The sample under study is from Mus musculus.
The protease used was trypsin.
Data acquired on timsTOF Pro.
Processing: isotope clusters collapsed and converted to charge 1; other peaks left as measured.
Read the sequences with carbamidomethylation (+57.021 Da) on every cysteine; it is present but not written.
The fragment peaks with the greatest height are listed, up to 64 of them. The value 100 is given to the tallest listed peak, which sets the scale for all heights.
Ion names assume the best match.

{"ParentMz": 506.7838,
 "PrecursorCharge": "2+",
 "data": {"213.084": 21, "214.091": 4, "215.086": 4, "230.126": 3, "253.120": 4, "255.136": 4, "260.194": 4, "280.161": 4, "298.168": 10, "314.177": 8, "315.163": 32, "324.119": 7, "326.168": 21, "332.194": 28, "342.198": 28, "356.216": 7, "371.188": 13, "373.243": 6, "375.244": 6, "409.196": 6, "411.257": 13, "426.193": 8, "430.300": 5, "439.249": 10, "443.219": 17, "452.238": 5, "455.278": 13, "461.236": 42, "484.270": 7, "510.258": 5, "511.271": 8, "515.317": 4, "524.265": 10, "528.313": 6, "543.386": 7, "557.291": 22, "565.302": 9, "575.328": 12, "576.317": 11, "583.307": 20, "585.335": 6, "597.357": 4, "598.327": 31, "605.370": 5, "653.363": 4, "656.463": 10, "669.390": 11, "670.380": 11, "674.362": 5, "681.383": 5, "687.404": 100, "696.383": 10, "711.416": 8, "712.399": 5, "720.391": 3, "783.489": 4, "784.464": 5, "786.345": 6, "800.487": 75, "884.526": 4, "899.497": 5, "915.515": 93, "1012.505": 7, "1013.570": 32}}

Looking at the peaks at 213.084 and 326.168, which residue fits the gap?
The two peaks differ by 113.084; this matches leucine or isoleucine (L/I), residue mass 113.084.

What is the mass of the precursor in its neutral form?
1011.553 Da, i.e. (m/z − 1.00728) × 2.

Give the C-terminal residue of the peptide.
Lysine, K.

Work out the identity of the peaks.
332.194 -> y3 +QGK; 461.236 -> y4 +E; 687.404 -> y6 +LL; 800.487 -> y7 +I; 915.515 -> y8 +D; 213.084 -> b2 +PD; 326.168 -> b3 +I; 439.249 -> b4 +L; 681.383 -> b6 +LE; 315.163 -> y3-NH3; 443.219 -> y4-H2O; 557.291 -> y5-NH3; 669.390 -> y6-H2O; 670.380 -> y6-NH3; 411.257 -> a4; 356.216 -> int LLE

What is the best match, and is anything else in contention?
1. PDILLEQGK | confident, 99%

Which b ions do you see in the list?
b2, b3, b4 and b6.